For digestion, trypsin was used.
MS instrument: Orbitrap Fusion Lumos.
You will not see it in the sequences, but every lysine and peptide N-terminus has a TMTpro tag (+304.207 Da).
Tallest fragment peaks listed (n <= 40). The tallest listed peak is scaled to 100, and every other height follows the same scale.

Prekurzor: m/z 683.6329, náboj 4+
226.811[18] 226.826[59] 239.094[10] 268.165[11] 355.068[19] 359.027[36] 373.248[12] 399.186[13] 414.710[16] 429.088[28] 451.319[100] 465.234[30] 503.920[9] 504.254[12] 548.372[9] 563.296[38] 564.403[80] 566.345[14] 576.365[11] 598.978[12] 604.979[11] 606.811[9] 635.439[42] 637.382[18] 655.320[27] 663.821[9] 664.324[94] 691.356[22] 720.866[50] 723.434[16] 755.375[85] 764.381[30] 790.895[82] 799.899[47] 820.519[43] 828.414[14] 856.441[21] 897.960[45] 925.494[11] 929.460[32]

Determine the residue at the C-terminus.
K, that is, lysine.

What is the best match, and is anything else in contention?
EEQHTPVSDISALTVGQALK (confidence 99%)

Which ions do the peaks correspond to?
[(451.319, "y1"), (664.324, "b9^2"), (755.375, "b11-H2O^2"), (790.895, "b12-H2O^2"), (564.403, "y2"), (720.866, "b10^2"), (799.899, "b12^2"), (897.960, "b14-H2O^2"), (820.519, "y5"), (635.439, "y3"), (563.296, "b2"), (929.460, "b5"), (465.234, "b5^2"), (764.381, "b11^2"), (655.320, "b9-H2O^2"), (691.356, "b3"), (856.441, "b13^2"), (414.710, "b4^2"), (828.414, "b4"), (399.186, "internal PVSD"), (606.811, "b8^2")]

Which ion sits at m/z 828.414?
m/z 828.414 is b4: the first 4 residues (EEQH), charge 1+.

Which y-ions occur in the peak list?
y1, y2, y3 and y5.

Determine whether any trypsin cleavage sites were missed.
No site was missed.

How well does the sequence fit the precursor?
The calculated m/z is 683.6335, so the error is -0.9 ppm.